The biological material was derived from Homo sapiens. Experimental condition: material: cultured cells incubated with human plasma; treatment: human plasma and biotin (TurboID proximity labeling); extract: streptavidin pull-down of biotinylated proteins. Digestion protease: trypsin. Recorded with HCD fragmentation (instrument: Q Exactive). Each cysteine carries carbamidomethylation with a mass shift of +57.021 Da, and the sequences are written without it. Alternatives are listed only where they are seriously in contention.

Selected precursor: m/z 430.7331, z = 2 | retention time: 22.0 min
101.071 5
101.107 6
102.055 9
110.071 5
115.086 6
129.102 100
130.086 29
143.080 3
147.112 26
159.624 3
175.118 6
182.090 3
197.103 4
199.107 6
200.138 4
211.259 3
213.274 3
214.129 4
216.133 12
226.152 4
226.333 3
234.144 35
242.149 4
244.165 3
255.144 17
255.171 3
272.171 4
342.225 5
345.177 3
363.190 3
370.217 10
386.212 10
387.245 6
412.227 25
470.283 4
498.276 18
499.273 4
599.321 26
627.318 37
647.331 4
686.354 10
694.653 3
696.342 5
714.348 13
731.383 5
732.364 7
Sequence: GRGVQESK (high, 99%)
Explained intensity: 73%
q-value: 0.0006
Measured neutral mass: 859.452 Da
Order taken from the database: G1-R2, G3-V4
Ion assignments:
ion	m/z
Imm-Q	101.071
Imm-K	101.107
Imm-E	102.055
y(1)-18	129.102
y(1)-17	130.086
y(1)	147.112
b(2)-17	197.103
b(2)	214.129
y(2)-18	216.133
y(2)	234.144
a(4)	342.225
y(3)-18	345.177
y(3)	363.190
b(4)	370.217
a(5)	470.283
b(5)	498.276
a(6)	599.321
b(6)	627.318
y(6)	647.331
a(7)	686.354
b(7)-18	696.342
b(7)	714.348